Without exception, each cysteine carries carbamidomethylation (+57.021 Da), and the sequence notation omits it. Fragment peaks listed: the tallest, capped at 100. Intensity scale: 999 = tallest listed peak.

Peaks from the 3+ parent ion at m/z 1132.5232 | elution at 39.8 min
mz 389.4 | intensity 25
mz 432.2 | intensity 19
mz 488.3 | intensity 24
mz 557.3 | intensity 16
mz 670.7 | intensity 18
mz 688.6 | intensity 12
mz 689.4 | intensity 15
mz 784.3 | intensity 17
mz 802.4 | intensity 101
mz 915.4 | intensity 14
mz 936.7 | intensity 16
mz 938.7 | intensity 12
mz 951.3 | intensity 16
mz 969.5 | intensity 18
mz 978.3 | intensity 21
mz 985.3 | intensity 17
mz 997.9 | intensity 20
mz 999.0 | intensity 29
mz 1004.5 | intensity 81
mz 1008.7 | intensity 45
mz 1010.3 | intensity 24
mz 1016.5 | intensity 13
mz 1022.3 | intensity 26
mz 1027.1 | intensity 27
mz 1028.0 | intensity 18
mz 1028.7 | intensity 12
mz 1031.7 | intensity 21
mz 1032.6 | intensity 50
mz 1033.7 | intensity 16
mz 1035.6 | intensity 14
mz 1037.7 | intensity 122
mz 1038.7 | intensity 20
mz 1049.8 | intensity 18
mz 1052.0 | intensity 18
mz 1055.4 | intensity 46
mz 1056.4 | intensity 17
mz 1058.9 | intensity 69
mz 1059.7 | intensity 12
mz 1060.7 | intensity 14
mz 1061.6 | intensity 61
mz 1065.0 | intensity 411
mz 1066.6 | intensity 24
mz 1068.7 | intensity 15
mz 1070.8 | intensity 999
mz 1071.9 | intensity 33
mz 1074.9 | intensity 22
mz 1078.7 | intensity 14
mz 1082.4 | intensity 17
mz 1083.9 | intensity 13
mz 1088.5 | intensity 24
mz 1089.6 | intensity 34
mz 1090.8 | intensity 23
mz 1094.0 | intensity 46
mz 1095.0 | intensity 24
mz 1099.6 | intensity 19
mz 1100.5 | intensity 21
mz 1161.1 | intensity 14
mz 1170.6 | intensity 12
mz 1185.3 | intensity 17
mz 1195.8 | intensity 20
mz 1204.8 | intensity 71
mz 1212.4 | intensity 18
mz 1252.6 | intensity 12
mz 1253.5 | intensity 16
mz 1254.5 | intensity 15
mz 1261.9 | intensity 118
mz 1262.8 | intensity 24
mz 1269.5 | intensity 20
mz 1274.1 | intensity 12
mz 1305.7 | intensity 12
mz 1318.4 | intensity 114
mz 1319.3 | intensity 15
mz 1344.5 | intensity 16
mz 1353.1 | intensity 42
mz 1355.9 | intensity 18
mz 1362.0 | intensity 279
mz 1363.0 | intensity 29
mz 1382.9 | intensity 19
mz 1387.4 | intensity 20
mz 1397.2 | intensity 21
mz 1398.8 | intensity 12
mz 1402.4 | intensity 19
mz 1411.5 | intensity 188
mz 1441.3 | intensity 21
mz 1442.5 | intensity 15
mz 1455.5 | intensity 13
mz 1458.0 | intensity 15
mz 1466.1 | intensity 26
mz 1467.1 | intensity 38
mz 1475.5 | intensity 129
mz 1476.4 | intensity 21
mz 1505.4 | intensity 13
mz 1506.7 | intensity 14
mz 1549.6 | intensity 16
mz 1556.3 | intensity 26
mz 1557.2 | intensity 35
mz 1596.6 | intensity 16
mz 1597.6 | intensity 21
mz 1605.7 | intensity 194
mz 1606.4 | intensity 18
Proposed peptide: not identified
Neutral mass: 3394.548 Da

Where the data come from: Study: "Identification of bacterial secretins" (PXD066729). Sample details: material: cell envelope. Digestion protease: trypsin. Tandem mass spectra were obtained on LTQ Orbitrap Elite by means of CID fragmentation. Fragments were measured at unit resolution, so match them within 0.5 m/z.